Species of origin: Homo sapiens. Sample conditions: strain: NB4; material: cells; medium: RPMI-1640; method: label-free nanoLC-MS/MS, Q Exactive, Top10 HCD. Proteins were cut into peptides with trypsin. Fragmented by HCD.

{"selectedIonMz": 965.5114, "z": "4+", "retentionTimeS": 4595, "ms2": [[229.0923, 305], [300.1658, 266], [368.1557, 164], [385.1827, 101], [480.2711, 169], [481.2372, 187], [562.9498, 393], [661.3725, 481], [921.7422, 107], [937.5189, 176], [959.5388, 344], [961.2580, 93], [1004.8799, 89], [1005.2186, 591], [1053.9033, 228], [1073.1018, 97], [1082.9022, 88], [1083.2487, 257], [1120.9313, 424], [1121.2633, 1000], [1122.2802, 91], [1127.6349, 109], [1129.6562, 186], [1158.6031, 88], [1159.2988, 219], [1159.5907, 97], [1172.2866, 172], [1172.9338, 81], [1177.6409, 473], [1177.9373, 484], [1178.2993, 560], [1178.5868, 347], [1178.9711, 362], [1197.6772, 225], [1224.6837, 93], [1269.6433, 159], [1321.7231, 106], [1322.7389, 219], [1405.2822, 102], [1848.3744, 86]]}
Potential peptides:
#1 GGNVGINSFGFGGSNVHIILRPN[Deamidated]TQPPPAPAPHATLPR [40%]
#2 GGNVGINSFGFGGSNVHIILRPNTQ[Deamidated]PPPAPAPHATLPR [25%]
#3 GGNVGINSFGFGGSN[Deamidated]VHIILRPNTQPPPAPAPHATLPR [15%]
#4 GGNVGIN[Deamidated]SFGFGGSNVHIILRPNTQPPPAPAPHATLPR [10%]
Protein match: Fatty acid synthase (FASN, P49327) | Residues: 385-422 | Species: Homo sapiens
Fragment assignments, assuming the first:
229.0923: b3
368.1557: b5-NH3
385.1827: b5
480.2711: y9^2
481.2372: b6-NH3
661.3725: y13^2
959.5388: y9
961.2580: precursor-NH3^4
1005.2186: y29^3
1073.1018: y20^2
1083.2487: y31^3
1121.2633: y32^3
1127.6349: y11
1129.6562: y21^2
1177.9373: y34^3
1224.6837: y12
1269.6433: b25^2
1321.7231: y13
1405.2822: y27^2